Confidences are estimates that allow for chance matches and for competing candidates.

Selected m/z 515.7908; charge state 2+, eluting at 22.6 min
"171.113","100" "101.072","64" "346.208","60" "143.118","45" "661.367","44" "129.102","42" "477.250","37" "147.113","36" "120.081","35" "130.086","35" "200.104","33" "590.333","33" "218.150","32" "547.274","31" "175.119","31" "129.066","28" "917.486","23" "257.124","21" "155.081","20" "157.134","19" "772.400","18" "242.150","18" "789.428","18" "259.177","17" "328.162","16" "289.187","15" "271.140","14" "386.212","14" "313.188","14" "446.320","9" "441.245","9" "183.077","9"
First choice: LGAQALMGAAK (very strong, 99%)
Mods: none | Monoisotopic mass: 1029.5641 Da | Precursor mass error: +2.9 ppm | Protein: Pyrroline-5-carboxylate reductase (PYCR1, A0A3Q2HE24) | Location: 223-233 | Species: Equus caballus | Precursor neutral mass: 1029.567 Da
Marked peaks:
mz,ion
101.07,imm. Q
129.07,internal GA
129.10,y(1)-H2O+
130.09,y(1)-NH3+
143.12,a(2)+
147.11,y(1)+
171.11,b(2)+
200.10,internal AQ
218.15,y(2)+
242.15,b(3)+
257.12,internal GAQ
271.14,internal AQA
289.19,y(3)+
313.19,internal QAL
328.16,internal GAQA
346.21,y(4)+
441.25,b(5)+
477.25,y(5)+
590.33,y(6)+
661.37,y(7)+
772.40,y(8)-NH3+
789.43,y(8)+
917.49,y(10)+

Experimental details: Origin (species): Equus caballus. Proteolysis was carried out with trypsin. Mass spectrometer used: Q Exactive.